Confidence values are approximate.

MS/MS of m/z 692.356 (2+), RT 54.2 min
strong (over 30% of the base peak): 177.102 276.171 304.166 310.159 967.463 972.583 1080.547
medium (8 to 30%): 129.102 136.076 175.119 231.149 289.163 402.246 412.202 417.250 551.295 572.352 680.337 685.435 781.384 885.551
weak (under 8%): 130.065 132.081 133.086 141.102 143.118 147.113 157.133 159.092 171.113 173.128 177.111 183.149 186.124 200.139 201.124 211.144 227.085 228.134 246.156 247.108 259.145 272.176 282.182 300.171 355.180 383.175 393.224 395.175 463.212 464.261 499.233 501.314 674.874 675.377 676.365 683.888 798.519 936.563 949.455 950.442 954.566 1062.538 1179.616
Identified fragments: Imm-W (159.092); y1 (175.119); a1 (177.102); y2 (246.156); internal-IW-CO (272.176); a2 (276.171); internal-IW (300.171); b2 (304.166); y3 (393.224); b3 (417.250); y4 (464.261); y5 (551.295); y6 (680.337); y7 (781.384); y8-H2O (949.455); y8-NH3 (950.442); y8 (967.463); y9-H2O (1062.538); y9 (1080.547); y10 (1179.616)
Peptide call: (cam)-FVIWTESAFAR [likely, 80%]
Precursor neutral mass: 1382.697 Da

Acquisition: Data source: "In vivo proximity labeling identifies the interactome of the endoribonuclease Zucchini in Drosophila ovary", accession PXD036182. The sample under study is from Drosophila melanogaster. Experimental condition: material: ovary; genotype: transgenic Zucchini-TurboID; treatment: bait: Zucchini-TurboID; extract: streptavidin-enriched biotinylated peptides. Protein digestion was performed with trypsin. MS2 spectra: HCD, acquired on Orbitrap Eclipse.